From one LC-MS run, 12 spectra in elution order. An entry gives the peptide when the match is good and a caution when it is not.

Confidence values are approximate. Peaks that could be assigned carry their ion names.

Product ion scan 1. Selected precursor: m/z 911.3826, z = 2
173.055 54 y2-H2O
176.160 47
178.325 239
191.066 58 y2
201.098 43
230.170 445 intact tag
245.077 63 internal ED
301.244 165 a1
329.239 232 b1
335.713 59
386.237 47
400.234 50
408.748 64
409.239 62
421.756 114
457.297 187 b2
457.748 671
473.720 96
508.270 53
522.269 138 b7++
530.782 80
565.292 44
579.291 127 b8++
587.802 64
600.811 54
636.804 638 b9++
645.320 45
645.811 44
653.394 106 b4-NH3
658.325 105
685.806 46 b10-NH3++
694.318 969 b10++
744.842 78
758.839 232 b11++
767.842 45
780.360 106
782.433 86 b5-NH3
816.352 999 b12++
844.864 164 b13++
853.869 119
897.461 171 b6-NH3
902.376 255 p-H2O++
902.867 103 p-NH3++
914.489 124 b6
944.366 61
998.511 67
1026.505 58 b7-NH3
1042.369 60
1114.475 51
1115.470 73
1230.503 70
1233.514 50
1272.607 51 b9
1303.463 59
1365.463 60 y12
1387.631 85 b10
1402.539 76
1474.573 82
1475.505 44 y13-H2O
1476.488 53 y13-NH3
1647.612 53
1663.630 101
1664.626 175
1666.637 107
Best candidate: [TMT6plex]-VQGREDENDDEDGD
Conf.: 99%
Matched intensity: 63%
From protein: Histidine-rich calcium-binding protein (Hrc, Q9WVE4)
Protein's organism: Mus musculus

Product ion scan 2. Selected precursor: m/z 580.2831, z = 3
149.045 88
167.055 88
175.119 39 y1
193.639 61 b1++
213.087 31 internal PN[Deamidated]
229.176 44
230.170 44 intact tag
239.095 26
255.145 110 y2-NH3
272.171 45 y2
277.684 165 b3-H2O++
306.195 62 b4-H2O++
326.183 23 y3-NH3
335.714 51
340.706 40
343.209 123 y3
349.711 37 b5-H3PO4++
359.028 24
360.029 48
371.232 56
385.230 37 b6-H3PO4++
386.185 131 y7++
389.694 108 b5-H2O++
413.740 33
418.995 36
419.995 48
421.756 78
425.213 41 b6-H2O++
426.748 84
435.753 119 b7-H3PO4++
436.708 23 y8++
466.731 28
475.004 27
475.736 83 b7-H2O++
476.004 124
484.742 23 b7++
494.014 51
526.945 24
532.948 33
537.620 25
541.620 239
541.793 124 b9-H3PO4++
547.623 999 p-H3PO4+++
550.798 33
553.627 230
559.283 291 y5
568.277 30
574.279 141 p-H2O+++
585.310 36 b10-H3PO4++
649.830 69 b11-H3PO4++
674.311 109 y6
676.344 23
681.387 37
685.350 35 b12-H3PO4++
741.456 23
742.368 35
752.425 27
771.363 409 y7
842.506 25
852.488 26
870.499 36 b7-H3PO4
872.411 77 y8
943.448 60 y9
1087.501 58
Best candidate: [TMT6plex]-RVSGS[Phospho]ATPN[Deamidated]SEAPR
Conf.: 90%
Matched intensity: 67%
From protein: ATP-dependent RNA helicase DDX51 (Ddx51, Q6P9R1)
Protein's organism: Mus musculus

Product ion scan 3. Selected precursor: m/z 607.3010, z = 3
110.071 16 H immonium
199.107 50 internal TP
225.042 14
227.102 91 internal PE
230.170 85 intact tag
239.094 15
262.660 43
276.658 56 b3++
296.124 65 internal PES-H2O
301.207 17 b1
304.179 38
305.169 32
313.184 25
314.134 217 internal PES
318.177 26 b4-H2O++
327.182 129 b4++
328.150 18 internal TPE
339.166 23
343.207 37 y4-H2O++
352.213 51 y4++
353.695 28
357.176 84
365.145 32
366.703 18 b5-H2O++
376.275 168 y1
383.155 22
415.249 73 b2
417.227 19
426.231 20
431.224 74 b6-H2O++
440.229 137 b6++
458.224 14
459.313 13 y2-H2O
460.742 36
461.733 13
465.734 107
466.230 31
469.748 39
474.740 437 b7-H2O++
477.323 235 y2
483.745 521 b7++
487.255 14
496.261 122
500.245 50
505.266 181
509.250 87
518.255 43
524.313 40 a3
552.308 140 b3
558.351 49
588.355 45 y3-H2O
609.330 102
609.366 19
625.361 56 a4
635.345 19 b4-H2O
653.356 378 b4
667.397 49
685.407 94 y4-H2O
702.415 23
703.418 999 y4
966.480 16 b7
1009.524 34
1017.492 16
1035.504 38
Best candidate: [TMT6plex]-ANHTPESC[Trioxidation]PETK[TMT6plex]
Conf.: 90%
Matched intensity: 75%
From protein: Titin (Ttn, A2ASS6)
Protein's organism: Mus musculus

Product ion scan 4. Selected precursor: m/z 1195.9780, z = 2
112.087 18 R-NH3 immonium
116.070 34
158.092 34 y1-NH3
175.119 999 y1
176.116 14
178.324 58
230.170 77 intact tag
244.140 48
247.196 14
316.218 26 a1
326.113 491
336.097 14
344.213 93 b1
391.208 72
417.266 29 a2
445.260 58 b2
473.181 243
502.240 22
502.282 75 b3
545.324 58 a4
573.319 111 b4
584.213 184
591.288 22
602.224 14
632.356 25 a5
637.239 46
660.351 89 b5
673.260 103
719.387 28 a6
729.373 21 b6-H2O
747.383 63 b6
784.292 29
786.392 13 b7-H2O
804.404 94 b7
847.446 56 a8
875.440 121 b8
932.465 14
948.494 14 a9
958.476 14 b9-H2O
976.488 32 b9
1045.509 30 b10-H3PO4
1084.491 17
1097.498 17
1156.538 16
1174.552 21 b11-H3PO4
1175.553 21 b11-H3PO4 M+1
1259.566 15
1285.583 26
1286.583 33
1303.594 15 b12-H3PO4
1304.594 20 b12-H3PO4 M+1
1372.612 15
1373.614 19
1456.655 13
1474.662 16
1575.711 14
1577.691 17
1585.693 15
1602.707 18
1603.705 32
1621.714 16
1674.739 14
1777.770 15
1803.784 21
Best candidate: [TMT6plex]-NTGASSGATS[Phospho]EESTEAEFC[Methylthio]R via the M+2 peak
Conf.: 80%
Also possible: [TMT6plex]-NTGASSGATSEES[Phospho]TEAEFC[Methylthio]R via the M+2 peak, probability 10%; [TMT6plex]-NTGASSGATSEEST[Phospho]EAEFC[Methylthio]R via the M+2 peak, probability 5%
The peaks do not settle the modification site.
From protein: Stromal interaction molecule 1 (Stim1, P70302)
Protein's organism: Mus musculus

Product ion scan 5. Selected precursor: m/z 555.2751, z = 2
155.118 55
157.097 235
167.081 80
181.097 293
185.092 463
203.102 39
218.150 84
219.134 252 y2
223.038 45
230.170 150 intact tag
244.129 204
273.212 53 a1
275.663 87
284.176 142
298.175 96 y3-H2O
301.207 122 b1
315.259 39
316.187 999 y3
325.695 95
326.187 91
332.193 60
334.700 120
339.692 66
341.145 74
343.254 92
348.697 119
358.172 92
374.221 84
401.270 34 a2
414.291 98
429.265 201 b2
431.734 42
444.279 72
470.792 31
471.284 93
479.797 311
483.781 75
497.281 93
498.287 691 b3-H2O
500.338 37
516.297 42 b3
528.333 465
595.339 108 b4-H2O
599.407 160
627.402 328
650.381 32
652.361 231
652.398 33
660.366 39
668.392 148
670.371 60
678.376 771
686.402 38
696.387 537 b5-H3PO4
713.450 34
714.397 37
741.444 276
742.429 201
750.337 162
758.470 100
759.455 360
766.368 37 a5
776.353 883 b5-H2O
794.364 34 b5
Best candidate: [TMT6plex]-AQSPT[Phospho]PSL
Conf.: 55%
Also possible: [TMT6plex]-AQS[Phospho]PTPSL, probability 45%
The peaks do not settle the modification site.
From protein: Synaptopodin-2 (Synpo2, Q91YE8)
Protein's organism: Mus musculus

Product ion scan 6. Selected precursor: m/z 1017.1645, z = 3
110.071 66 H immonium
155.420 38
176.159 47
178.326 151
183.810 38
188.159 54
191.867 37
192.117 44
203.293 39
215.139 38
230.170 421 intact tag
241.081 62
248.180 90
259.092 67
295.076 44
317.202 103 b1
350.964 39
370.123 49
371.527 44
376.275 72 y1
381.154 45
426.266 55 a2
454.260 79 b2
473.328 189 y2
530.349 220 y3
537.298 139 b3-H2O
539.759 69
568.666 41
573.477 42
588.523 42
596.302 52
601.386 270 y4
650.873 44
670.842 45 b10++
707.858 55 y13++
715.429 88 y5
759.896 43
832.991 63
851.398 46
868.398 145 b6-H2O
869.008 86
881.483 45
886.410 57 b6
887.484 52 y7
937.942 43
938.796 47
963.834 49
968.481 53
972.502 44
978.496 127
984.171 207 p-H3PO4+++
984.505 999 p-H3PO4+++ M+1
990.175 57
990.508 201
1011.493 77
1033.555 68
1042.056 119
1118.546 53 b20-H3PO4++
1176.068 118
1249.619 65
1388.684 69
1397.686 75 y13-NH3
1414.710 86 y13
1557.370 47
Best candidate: [TMT6plex]-SHTSEDARLNIT[Phospho]PNSGATGN[Deamidated]NAGPK[TMT6plex] via the M+1 peak
Conf.: 85%
Matched intensity: 56%
From protein: Protein NDRG1 (Ndrg1, Q62433)
Protein's organism: Mus musculus

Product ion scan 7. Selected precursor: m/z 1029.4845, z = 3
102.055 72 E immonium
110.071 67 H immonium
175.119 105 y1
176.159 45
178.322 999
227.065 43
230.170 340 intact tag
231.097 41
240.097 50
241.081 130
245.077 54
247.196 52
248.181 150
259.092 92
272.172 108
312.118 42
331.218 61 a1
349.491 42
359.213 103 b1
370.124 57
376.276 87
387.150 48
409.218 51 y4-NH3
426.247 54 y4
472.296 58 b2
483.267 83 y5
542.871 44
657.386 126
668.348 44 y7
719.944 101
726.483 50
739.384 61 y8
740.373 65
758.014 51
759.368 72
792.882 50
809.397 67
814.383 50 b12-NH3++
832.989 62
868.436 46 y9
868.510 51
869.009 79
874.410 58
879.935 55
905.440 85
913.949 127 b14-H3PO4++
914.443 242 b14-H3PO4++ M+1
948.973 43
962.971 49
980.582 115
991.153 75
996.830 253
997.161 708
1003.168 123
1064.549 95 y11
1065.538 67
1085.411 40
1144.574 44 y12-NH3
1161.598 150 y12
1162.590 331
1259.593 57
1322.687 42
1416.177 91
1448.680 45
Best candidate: [TMT6plex]-ELHYGREESGEQLS[Phospho]PPVEAGQGPPGR via the M+1 peak
Conf.: 85%
Matched intensity: 27%
From protein: Zinc finger and BTB domain containing 16 (Zbtb16, Q3UQ17)
Protein's organism: Mus musculus

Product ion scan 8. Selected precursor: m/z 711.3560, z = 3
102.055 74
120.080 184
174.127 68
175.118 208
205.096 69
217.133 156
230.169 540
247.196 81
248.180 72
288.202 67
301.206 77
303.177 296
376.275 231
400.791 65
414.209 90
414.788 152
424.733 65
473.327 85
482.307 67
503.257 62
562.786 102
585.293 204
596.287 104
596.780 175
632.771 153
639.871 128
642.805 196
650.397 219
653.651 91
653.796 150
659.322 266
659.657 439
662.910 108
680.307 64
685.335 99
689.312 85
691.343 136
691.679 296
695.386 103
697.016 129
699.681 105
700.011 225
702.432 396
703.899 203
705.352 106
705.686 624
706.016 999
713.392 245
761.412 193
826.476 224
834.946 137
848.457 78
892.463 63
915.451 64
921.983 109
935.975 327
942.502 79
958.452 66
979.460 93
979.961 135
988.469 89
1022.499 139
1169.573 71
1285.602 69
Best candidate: not identified

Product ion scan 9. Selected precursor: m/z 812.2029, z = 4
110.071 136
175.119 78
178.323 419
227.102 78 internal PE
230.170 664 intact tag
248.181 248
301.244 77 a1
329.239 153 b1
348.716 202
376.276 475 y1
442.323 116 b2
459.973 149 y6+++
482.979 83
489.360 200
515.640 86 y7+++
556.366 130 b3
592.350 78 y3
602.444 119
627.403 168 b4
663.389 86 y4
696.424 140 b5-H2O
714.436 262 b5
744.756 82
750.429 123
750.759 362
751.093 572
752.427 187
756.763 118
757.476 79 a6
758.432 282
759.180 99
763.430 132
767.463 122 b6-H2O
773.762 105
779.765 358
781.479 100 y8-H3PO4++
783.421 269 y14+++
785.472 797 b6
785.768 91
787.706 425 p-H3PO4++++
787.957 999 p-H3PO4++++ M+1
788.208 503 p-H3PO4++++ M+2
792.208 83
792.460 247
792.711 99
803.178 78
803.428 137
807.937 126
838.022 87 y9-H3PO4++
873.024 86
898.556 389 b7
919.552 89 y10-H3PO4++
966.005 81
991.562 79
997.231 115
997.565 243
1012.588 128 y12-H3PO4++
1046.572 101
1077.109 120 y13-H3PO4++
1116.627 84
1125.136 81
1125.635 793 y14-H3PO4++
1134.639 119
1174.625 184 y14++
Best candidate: [TMT6plex]-VLNASAIPEGQ[Deamidated]YIDS[Phospho]K[TMT6plex]K[TMT6plex]ASEK[TMT6plex]
Conf.: 75%
Also possible: [TMT6plex]-VLNASAIPEGQYIDS[Phospho]K[TMT6plex]K[TMT6plex]ASEK[TMT6plex] via the M+1 peak, probability 15%
Deamidation and a 13C precursor both add about 1 Da.
From protein: Myosin-2 (Myh2, G3UW82)
Protein's organism: Mus musculus

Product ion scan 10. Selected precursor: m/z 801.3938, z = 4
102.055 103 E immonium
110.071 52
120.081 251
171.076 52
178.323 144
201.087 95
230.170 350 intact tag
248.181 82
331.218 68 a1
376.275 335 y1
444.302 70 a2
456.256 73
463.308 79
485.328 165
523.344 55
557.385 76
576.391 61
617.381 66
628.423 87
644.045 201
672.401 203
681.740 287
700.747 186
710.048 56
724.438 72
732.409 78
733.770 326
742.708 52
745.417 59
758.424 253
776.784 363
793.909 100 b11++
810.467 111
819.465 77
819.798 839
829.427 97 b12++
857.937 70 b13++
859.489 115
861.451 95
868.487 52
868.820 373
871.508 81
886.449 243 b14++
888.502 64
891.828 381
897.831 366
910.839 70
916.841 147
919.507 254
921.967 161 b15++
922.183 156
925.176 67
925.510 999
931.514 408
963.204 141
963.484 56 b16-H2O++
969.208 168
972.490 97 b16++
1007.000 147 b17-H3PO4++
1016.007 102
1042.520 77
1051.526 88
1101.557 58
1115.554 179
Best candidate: [TMT6plex]-ELEEISERLEEAGGATS[Phospho]VQIEMN[Deamidated]K[TMT6plex] via the M+1 peak
Conf.: 20%
Also possible: [TMT6plex]-ELEEISERLEEAGGATS[Phospho]VQIEMNK[TMT6plex] via the M+2 peak, probability 10%; [TMT6plex]-ELEEISERLEEAGGATS[Phospho]VQ[Deamidated]IEMNK[TMT6plex] via the M+1 peak, probability 10%
Deamidation and a 13C precursor both add about 1 Da.

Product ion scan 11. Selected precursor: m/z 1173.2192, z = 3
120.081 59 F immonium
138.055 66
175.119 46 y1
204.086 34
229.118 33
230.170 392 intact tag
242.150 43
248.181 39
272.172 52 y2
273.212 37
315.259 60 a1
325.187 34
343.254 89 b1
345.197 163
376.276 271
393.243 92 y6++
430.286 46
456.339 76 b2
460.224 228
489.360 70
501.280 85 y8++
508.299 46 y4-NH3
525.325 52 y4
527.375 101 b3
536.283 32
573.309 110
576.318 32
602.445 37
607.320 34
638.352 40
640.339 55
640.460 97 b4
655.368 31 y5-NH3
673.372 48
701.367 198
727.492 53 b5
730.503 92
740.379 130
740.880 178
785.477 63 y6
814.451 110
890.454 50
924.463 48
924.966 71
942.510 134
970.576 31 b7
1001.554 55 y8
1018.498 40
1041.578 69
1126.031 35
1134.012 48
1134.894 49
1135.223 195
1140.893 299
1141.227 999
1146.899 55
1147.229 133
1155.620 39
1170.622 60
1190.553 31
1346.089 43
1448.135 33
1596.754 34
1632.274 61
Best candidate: [TMT6plex]-LLALSNES[Phospho]DSEENVC[Methylthio]EAELDTDLFPRPR
Conf.: 50%
Also possible: [TMT6plex]-LLALSNESDS[Phospho]EENVC[Methylthio]EAELDTDLFPRPR, probability 40%
The peaks do not settle the modification site.
From protein: DDB1- and CUL4-associated factor 5 (Dcaf5, Q80T85)
Protein's organism: Mus musculus

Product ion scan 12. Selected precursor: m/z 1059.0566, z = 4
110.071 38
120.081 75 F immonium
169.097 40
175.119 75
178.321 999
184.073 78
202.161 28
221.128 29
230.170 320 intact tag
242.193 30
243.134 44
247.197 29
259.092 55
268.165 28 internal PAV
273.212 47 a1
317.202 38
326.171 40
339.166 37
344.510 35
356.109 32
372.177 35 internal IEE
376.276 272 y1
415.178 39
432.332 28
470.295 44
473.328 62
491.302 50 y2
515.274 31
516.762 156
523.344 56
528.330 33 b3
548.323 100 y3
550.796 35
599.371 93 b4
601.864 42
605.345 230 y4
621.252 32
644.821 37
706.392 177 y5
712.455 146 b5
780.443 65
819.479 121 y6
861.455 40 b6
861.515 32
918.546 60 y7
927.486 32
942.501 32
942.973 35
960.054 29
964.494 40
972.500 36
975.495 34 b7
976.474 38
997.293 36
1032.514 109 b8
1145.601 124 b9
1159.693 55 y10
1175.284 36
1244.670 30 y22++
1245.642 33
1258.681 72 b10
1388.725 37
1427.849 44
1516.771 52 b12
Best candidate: [TMT6plex]-ALNALC[Methylthio]NGLIEELNQALETFEQDPAVGAIVLTGGDK[TMT6plex] via the M+2 peak
Conf.: 70%
Also possible: [TMT6plex]-ALNALC[Methylthio]NGLIEELN[Deamidated]QALETFEQDPAVGAIVLTGGDK[TMT6plex] via the M+1 peak, probability 20%
Deamidation and a 13C precursor both add about 1 Da.

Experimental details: The sample was obtained from Mus musculus. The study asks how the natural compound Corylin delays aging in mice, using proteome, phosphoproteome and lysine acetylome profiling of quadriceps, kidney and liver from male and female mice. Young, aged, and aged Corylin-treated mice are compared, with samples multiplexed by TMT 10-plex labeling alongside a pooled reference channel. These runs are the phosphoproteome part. The sample: strain: C57BL/6J; material: quadriceps muscle; extract: TiO2 phosphopeptide enrichment (acetyl-lysine flow-through); sex: female; mixed groups: young, aged, aged + Corylin, pooled reference. Digestion protease: trypsin. Measurements were performed with Orbitrap Fusion Lumos as the instrument.